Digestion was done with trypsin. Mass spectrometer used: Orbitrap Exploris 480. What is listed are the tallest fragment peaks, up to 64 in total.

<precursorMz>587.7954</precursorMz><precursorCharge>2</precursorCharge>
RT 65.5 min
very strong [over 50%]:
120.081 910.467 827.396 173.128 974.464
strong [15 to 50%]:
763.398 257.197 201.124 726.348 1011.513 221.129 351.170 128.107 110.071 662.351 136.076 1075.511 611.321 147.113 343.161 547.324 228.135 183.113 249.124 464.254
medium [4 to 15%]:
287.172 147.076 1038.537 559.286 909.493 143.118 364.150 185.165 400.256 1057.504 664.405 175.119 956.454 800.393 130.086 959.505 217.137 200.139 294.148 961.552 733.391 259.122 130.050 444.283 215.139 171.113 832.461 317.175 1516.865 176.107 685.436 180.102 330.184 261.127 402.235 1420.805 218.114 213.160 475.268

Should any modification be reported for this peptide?
Yes, as follows: oxidation on M9.

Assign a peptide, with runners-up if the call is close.
VTFTDFLGM[Oxidation]K
Certainty: 99%

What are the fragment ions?
y1: 147.113
y2: 294.148
y3: 351.170
y4: 464.254
y5: 611.321
y6: 726.348
y7: 827.396
y8: 974.464
y9: 1075.511
b2: 201.124
y1-17: 130.086
y3-64: 287.172
y4-64: 400.256
y5-64: 547.324
y6-64: 662.351
y7-64: 763.398
y8-64: 910.467
y8-18: 956.454
y9-64: 1011.513
y9-18: 1057.504
b2-18: 183.113
b3-18: 330.184
a2: 173.128
int LG-28: 143.118
int LG: 171.113
int TF-28: 221.129
int TF: 249.124
int FTD: 364.150
Imm-F: 120.081

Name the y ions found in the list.
y1, y2, y3, y4, y5, y6, y7, y8 and y9.